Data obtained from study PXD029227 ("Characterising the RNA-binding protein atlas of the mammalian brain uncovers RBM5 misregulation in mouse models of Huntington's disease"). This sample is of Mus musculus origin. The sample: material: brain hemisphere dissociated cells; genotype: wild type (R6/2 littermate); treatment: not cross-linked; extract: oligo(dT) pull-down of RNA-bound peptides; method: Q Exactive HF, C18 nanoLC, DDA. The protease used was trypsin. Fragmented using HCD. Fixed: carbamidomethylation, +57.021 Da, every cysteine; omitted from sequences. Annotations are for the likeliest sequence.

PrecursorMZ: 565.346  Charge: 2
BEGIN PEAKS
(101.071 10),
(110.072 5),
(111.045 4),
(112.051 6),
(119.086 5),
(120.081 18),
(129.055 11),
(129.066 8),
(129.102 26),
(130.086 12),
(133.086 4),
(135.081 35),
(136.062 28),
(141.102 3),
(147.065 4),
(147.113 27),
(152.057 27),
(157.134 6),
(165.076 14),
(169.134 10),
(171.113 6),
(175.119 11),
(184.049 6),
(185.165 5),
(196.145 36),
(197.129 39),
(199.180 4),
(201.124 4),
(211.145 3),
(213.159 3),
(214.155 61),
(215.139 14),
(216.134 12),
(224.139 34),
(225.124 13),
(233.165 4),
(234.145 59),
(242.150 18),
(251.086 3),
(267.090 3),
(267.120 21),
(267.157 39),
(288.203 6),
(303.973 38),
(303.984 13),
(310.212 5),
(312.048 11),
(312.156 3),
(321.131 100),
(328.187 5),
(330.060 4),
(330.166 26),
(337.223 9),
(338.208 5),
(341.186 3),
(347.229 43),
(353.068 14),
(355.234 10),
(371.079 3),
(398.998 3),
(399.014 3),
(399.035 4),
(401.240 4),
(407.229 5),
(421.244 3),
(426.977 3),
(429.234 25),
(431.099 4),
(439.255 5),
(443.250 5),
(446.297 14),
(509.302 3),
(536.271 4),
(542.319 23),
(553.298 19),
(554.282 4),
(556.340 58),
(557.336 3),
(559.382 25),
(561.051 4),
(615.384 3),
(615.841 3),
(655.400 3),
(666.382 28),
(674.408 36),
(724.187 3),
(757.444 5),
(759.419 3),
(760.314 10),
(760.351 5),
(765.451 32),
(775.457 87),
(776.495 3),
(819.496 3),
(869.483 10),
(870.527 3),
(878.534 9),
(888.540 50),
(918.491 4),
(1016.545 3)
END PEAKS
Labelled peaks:
mz,ion
147.113,y1 +K
234.145,y2 +S
347.229,y3 +I
446.297,y4 +V
559.382,y5 +L
674.408,y6 +D
775.457,y7 +T
888.540,y8 +I
242.150,b2 +QL
355.234,b3 +I
129.102,y1-H2O
130.086,y1-NH3
216.134,y2-H2O
757.444,y7-H2O
870.527,y8-H2O
224.139,b2-H2O
225.124,b2-NH3
337.223,b3-H2O
338.208,b3-NH3
439.255,b4-NH3
553.298,b5-H2O
554.282,b5-NH3
666.382,b6-H2O
765.451,b7-H2O
878.534,b8-H2O
101.071,a1
214.155,a2
556.340,p-H2O^2+
185.165,int LV-CO
197.129,int IT-H2O
201.124,int IS
213.159,int LV
215.139,int IT
312.156,int ITD-H2O
328.187,int DLV
330.166,int ITD
429.234,int TDLV
443.250,int LITD
Potential peptides:
1. QLITDLVISK (99%)
Modified residues: none; Elemental formula: C51H92N12O16; Monoisotopic mass: 1128.6754 Da; Share of listed intensity explained: 57%; Protein's organism: Mus musculus; Measured neutral mass: 1128.677 Da